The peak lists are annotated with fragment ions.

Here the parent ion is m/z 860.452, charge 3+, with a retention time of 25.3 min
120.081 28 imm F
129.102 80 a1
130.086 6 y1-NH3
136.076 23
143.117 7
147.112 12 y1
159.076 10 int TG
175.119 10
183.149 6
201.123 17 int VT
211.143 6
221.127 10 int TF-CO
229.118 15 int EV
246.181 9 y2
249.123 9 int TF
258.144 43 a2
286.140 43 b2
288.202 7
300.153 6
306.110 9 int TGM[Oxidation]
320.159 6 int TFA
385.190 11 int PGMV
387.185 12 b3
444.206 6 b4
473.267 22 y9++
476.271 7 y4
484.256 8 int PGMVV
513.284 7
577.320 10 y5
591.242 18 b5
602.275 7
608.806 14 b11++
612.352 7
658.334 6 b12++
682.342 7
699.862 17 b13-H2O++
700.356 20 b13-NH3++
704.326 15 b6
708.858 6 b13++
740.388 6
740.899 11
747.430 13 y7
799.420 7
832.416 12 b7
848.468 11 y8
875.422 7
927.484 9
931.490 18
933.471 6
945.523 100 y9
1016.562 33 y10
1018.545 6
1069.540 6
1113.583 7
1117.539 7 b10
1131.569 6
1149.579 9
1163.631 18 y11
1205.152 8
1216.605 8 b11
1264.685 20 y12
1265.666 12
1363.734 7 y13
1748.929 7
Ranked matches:
  [Carbamidomethyl]-VETGM[Oxidation]IKPGMVVTFAPTGLTTEVK [low, 55%]
  VE[Carbamidomethyl]TGM[Oxidation]IKPGMVVTFAPTGLTTEVK [very low, 20%]
These differ only in where the modification sits.
Precursor neutral mass: 2578.334 Da

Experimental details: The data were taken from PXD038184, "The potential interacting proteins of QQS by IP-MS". The biological material was derived from Arabidopsis thaliana. Conditions of this sample: material: anthers; time: flower stage 12-15; extract: immunoprecipitate. Protease used: trypsin. Mass spectrometer LTQ, fragmentation HCD.